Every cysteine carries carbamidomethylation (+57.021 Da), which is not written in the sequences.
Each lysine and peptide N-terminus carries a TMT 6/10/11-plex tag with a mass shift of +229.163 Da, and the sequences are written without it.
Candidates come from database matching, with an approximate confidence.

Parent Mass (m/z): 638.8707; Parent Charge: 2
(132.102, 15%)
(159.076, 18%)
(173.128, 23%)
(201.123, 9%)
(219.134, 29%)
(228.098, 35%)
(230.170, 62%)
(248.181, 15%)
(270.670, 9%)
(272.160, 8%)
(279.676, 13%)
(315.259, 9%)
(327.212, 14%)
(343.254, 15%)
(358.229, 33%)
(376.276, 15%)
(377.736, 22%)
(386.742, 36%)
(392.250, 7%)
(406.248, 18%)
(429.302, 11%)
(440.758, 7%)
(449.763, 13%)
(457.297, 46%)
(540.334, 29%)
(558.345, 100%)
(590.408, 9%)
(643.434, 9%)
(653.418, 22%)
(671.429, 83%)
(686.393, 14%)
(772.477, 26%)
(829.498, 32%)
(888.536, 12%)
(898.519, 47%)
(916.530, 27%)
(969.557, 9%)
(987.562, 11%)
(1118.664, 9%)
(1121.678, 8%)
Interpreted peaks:
132.102: y1
159.076: internal-TG
201.123: y2-H2O
219.134: y2
230.170: tag ion
272.160: y3-H2O
358.229: b1
429.302: a2
457.297: b2
540.334: b3-H2O
558.345: b3
643.434: a4
653.418: b4-H2O
671.429: b4
772.477: b5
829.498: b6
888.536: a7
898.519: b7-H2O
916.530: b7
969.557: b8-H2O
987.562: b8
Hits:
* QVTITGSAASI (0.99)
Modified residues: only the fixed ones
Elemental formula: C52[13C]4H98N13[15N]O19
Mass error: +2.4 ppm
Bond coverage: 10 of 10
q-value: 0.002
Measured neutral mass: 1275.727 Da
Termini: one end was not made by the enzyme
Order not fixed by the main ion series: none

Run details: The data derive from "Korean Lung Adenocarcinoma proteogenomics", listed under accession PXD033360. In terms of species, the sample is from Homo sapiens. The sample: material: lung tissue; clinical group: never-smoker lung adenocarcinoma without EGFR or ALK alteration; extract: tryptic peptides, high-pH reversed-phase fraction, global proteome; fraction: 16. Protease for the digest: trypsin. The measurements used Q Exactive as the mass spectrometer and HCD for fragmentation.